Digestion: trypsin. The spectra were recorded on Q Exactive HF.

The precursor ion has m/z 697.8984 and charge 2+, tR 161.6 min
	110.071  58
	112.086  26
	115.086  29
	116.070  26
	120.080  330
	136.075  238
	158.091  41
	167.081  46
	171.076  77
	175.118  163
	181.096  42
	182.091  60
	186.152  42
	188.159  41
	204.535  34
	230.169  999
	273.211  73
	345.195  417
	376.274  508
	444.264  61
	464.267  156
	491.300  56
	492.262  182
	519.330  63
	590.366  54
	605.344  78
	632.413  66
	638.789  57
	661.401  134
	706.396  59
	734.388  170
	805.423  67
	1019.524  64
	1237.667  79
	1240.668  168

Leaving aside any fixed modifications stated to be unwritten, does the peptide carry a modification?
Reportable modification: yes; a TMT 6/10/11-plex tag on the N-terminus and a TMT 6/10/11-plex tag on K8.

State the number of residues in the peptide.
8 amino acid residues.

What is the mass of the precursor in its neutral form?
Subtract 1.00728 from the m/z and multiply the result by 2: 1393.782 Da.

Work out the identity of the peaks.
376.274 y1 +K(tmt)
491.300 y2 +D
590.366 y3 +V
661.401 y4 +A
345.195 b1 +(tmt)-D
492.262 b2 +F
605.344 b3 +I
734.388 b4 +E
805.423 b5 +A
1019.524 b7 +VD
464.267 a2
706.396 a4
120.080 imm(F)
230.169 intact tag

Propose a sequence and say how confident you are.
(tmt)-DFIEAVDK(tmt)
Probability: 0.99

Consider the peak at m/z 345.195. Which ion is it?
mz=345.195; ion=b1; description=the first residue (D), charge 1+

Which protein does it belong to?
Beta-galactosidase-1-like protein 3 (Glb1l3, Q5XIL5, Rattus norvegicus), residues 168 to 175; the same sequence is also encoded elsewhere (other genes: 1).

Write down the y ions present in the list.
y1, y2, y3 and y4.